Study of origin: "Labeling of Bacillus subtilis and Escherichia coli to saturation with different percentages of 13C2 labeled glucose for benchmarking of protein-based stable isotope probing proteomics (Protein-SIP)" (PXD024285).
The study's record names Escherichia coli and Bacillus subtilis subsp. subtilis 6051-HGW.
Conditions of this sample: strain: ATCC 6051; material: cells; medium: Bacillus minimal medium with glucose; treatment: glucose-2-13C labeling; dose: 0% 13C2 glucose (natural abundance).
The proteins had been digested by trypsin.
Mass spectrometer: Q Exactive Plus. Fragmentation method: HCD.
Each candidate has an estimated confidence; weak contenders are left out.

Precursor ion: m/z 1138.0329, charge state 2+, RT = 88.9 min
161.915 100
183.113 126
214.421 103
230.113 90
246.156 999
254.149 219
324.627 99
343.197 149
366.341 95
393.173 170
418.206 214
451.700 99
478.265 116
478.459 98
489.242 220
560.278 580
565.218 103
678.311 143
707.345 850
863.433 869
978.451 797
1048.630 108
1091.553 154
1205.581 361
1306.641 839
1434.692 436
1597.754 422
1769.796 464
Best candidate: ISAAYGDYQTNIDGVFAAGDAR
Certainty: 99%
Could also be: none
Mods: none
Elemental formula: C99H147N27O35
Calculated monoisotopic mass: 2274.0553 Da
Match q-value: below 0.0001
From protein: Glutamate synthase [NADPH] small chain (gltB, O34399)
Location: 441-462
Protein's organism: Bacillus subtilis
Neutral mass: 2274.051 Da
Peak labels: 183.113 [b2-18]; 230.113 [internal QT]; 246.156 [y2]; 254.149 [b3-18]; 343.197 [b4]; 393.173 [internal YQT]; 418.206 [y4]; 489.242 [y5]; 560.278 [y6]; 678.311 [b7]; 707.345 [y7]; 863.433 [y9]; 978.451 [y10]; 1091.553 [y11]; 1205.581 [y12]; 1306.641 [y13]; 1434.692 [y14]; 1597.754 [y15]; 1769.796 [y17]